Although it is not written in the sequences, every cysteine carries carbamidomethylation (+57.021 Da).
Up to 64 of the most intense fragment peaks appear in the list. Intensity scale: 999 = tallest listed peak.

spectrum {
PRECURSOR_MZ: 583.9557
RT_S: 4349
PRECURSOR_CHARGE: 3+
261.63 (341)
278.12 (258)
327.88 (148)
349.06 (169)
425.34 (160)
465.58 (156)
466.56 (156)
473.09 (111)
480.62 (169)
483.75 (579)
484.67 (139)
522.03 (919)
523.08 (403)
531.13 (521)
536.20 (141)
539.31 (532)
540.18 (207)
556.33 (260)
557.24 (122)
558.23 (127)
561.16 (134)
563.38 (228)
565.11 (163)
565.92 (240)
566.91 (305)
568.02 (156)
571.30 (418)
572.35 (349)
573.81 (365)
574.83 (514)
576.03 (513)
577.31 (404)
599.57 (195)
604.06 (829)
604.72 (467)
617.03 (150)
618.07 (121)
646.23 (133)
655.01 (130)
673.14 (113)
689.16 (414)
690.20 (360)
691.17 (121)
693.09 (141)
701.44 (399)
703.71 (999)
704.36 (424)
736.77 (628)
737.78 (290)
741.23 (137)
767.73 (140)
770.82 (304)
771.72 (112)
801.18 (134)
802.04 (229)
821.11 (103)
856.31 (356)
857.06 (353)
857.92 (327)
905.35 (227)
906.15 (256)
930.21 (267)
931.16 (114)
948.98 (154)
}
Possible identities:
1. TNEQTVQEMLNLAMK - 0.99
Modified residues: none | Formula: C72H124N20O26S2 | Theoretical neutral mass: 1748.8437 Da | Matched intensity: 33% | Bonds covered: 9 of 14 | Order not shown by the fragments: T1-N2, T5-V6, L10-L12, M14-K15
Matched peaks:
703.71,y12^2
522.03,b9-H2O^2
736.77,b13^2
539.31,y9^2
531.13,b9^2
689.16,y6
701.44,b12^2
930.21,b8
278.12,y2
349.06,y3
465.58,b8^2
327.88,b3-NH3
767.73,y13^2
801.18,b7
655.01,b6-H2O
931.16,b8 13C
673.14,b6
473.09,b4

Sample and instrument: Untargeted LC-MS runs of samples labelled Opuntia (prickly pear cactus), in two groups coded E and EndoR that were acquired on different occasions. Proteolysis: trypsin. Fragmented using CID. MS2 resolution: low (0.5 m/z tolerance).